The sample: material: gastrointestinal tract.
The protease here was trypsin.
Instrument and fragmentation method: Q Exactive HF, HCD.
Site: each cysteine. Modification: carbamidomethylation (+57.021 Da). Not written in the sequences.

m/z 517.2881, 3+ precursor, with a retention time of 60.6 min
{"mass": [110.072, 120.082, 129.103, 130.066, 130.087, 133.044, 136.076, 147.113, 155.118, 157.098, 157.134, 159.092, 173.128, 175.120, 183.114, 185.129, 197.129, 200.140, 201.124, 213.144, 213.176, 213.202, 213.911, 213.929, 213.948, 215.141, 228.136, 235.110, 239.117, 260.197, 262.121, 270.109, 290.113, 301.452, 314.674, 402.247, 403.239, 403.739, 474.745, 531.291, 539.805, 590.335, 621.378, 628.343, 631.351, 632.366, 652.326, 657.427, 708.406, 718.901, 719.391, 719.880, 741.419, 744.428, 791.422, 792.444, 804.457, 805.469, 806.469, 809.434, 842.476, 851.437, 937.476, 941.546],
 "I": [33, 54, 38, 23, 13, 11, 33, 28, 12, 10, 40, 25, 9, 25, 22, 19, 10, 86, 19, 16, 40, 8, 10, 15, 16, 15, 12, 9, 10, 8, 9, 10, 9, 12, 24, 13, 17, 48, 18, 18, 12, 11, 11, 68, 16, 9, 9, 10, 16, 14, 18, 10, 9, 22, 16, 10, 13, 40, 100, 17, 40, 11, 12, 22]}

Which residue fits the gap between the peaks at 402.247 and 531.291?
A difference of 129.044 is observed; it matches glutamate (E), residue mass 129.043.

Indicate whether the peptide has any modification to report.
No modifications to list.

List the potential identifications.
IAWTHVTIPENLR
Estimated probability: 99%

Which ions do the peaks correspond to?
628.343 is y5+; 842.476 is y7+; 157.134 is a2+; 110.072 is immonium H; 175.120 is y1+; 159.092 is immonium W; 314.674 is y5++; 941.546 is y8+; 185.129 is b2+; 531.291 is y4+; 809.434 is b7+; 791.422 is b7-H2O+; 402.247 is y3+; 539.805 is y9++; 590.335 is y10++

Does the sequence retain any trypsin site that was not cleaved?
None.